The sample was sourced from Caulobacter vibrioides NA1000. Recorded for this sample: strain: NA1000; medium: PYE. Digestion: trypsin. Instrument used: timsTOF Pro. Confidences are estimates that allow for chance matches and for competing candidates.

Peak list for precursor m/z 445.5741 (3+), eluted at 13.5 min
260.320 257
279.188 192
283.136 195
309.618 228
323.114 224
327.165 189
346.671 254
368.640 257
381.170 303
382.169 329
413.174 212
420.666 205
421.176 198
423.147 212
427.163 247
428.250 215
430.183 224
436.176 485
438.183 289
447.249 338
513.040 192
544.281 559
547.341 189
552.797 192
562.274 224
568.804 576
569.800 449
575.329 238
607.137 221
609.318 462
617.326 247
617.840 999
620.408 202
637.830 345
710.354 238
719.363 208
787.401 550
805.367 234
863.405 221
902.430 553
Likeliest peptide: TPTRVAFDDGKK, probability 0.90
Modifications: none
Molecular formula: C58H95N17O19
Explained peaks:
447.25	y4
562.27	y5
568.80	y10^2+
617.33	y11^2+
544.28	y5-H2O
346.67	y6-NH3^2+